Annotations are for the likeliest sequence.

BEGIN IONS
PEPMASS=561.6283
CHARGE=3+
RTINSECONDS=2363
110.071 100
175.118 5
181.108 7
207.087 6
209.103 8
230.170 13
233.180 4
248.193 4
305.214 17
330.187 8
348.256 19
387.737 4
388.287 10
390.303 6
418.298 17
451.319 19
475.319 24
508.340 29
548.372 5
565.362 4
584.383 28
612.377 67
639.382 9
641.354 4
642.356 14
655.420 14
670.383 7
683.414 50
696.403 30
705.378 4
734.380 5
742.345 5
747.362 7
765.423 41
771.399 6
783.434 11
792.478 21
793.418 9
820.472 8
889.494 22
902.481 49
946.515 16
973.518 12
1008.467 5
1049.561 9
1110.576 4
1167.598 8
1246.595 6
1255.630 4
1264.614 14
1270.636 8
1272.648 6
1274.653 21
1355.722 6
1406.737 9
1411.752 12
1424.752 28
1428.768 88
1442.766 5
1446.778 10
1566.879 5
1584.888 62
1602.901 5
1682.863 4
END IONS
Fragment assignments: 451.319 is y(1) +K[TMTpro], 508.340 is y(2) +G, 639.382 is y(3) +M, 696.403 is y(4) +G, 418.298 is b(1) +[TMTpro]-I, 475.319 is b(2) +G, 612.377 is b(3) +H, 683.414 is b(4) +A, 820.472 is b(5) +H, 765.423 is y(5)-98, 902.481 is y(6)-98, 973.518 is y(7)-98, 1110.576 is y(8)-98, 1167.598 is y(9)-98, 889.494 is b(6)-98, 946.515 is b(7)-98, 390.303 is a(1), 584.383 is a(3), 655.420 is a(4), 792.478 is a(5), 1682.863 is parent, 181.108 is int HA-28, 209.103 is int HA, 110.071 is Imm-H, 305.214 is tag ion
Potential peptides:
  [TMTpro]-IGHAHS[Phospho]GMGK[TMTpro] (confidence 99%)
Molecular formula: C57[13C]14H118N17[15N]4O21PS
Mass error: +0.6 ppm
Backbone bonds with an ion: 9 of 9
From protein: Synapsin-2 (Syn2, Q63537)
Protein positions: 271-280
Measured neutral mass: 1681.863 Da
Order not fixed by the main ion series: none

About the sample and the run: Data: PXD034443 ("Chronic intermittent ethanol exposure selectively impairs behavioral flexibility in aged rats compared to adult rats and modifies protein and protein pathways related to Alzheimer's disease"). Sample species: Rattus norvegicus. The sample: material: hippocampus; time: aged (70 weeks old at start); extract: phosphopeptide enrichment; tmt mix: ethanol gavage and water gavage rats; fraction: 5. The proteins were cleaved with trypsin. The peptides were measured on Q Exactive HF.